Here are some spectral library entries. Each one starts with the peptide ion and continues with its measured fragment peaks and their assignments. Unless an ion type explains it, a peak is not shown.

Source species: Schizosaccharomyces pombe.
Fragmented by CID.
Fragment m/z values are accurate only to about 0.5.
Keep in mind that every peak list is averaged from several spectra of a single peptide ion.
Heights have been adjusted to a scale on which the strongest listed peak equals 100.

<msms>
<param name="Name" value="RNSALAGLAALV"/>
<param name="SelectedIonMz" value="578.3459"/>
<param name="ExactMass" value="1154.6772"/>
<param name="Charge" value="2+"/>
<MZ>231.2 373.3 427.9 454.5 463.3 510.9 519.8 542.5 613.4 670.5 727.6 783.5 784.5 854.6 855.5 925.6 926.6 1038.8</MZ>
<int>4.1 2.7 24.7 9.9 100.0 19.3 87.0 5.9 6.1 2.7 2.1 16.1 4.0 14.1 3.0 51.4 5.2 2.0</int>
<annotation>"y_2" "y_4" "b_9 2+" "b_10-H2O 2+" "b_10 2+" "b_11-H2O 2+" "b_11 2+" "b_5" "b_6" "b_7" "y_8" "b_8" "b_8 M+1" "b_9" "b_9 M+1" "b_10" "b_10 M+1" "b_11"</annotation>
</msms>
Estimated confidence: confident

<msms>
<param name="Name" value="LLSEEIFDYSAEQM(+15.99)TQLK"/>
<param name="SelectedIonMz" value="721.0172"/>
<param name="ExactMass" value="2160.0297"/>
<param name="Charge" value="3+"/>
<MZ>388.3 489.4 607.9 636.3 665.3 685.4 699.3 764.3 832.4 893.4 894.5 959.2 968.2 1008.3 1110.5 1111.4</MZ>
<int>9.6 28.7 13.2 35.7 21.3 96.3 13.7 37.8 26.8 21.1 10.4 93.1 69.8 100.0 26.3 11.4</int>
<annotation>"y_3" "y_4" "y_10 2+" "y_5" "y_11 2+" "b_6" "b_12 2+" "y_6" "b_7" "y_7" "y_7 M+1" "y_16-H2O 2+ or y_16-NH3 2+" "y_16 2+" "b_17 2+" "b_9" "b_9 M+1"</annotation>
</msms>
Estimated confidence: confident

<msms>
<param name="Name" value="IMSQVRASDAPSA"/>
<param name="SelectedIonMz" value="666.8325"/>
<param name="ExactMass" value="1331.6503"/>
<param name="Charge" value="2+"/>
<MZ>256.2 274.2 345.3 544.8 547.3 578.9 613.6 618.4 622.4 715.5 716.4 774.4 775.4 786.6 787.7 873.5 988.5 989.6 1001.6 1041.6 1059.6 1060.5 1070.6 1088.5 1089.5</MZ>
<int>3.2 28.8 6.1 5.0 3.5 8.4 11.4 4.1 17.7 6.4 2.6 13.6 4.0 7.2 2.5 20.4 13.9 7.2 2.9 6.0 100.0 47.8 3.5 22.1 12.8</int>
<annotation>"y_3-H2O" "y_3" "y_4" "y_11 2+" "y_6" "b_11 2+" "b_12-H2O 2+" "y_7" "b_12 2+" "b_6" "b_6 M+1" "y_8" "y_8 M+1" "b_7" "b_7 M+1" "y_9 or b_8" "b_9" "b_9 M+1" "y_10" "b_10-H2O" "b_10" "b_10 M+1" "y_11-H2O" "y_11" "y_11 M+1"</annotation>
</msms>
Estimated confidence: confident